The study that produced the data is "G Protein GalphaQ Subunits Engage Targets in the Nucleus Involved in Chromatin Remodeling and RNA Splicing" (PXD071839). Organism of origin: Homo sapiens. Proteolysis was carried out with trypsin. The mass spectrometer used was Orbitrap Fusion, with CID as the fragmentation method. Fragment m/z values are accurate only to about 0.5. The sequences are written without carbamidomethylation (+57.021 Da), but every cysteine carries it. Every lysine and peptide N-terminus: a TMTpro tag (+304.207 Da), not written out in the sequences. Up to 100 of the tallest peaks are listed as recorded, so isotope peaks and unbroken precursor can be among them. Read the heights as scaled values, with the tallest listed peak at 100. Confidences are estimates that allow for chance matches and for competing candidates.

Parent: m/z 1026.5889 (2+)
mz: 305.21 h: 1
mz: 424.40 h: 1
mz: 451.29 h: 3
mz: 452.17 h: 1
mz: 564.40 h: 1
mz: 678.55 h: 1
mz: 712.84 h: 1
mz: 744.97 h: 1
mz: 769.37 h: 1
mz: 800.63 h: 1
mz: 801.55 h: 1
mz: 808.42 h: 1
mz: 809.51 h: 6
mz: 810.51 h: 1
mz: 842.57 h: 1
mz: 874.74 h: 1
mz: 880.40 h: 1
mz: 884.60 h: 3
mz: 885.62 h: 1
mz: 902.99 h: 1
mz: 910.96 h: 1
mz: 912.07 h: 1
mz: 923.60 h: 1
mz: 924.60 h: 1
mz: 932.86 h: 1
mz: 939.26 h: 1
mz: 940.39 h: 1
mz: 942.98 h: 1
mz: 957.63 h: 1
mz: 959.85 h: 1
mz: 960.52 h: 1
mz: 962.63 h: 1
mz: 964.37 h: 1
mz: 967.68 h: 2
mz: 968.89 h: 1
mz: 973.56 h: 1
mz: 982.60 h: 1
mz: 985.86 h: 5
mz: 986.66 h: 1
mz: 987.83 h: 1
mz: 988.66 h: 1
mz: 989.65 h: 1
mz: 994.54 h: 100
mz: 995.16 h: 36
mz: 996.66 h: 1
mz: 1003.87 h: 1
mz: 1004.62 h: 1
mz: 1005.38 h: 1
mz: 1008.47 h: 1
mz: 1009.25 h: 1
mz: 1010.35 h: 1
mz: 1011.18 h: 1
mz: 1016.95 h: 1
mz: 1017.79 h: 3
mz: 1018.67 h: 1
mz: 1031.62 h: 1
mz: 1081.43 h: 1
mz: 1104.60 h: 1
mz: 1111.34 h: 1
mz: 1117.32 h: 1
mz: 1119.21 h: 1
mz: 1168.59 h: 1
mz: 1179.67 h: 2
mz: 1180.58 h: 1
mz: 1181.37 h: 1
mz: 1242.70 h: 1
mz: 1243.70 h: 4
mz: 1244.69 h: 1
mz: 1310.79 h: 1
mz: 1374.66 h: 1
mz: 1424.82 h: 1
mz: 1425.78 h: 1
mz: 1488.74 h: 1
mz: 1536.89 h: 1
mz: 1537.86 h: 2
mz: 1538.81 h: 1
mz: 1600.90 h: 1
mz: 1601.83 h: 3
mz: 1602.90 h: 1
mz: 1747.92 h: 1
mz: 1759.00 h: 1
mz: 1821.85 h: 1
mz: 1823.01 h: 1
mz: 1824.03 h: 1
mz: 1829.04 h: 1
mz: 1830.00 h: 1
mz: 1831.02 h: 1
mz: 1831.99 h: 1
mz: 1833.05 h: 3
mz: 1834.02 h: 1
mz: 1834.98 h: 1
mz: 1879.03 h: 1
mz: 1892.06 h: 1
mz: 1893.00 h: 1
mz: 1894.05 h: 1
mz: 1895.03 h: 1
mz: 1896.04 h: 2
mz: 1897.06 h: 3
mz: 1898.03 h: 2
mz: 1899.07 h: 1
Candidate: FKM(ox)PDMNIK [90%]
Molecular formula: C74[13C]21H157N15[15N]6O23S2; Calculated monoisotopic mass: 2051.1729 Da; Bond coverage: 3 of 8; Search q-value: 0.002; Protein match: Neuroblast differentiation-associated protein AHNAK (AHNAK, Q09666); Residues: 3531-3539; Precursor neutral mass: 2051.163 Da; Order taken from the database: F1-K2, M3-D5, M6-I8
Labelled peaks: 809.51 y_4, 1243.70 b_5, 884.60 b_2, 1017.79 prec-H2O²⁺, 1601.83 b_8, 451.29 y_1, 810.51 y_4 M+1, 1602.90 b_8 M+1, 1244.69 b_5 M+1, 452.17 y_1 M+1, 885.62 b_2 M+1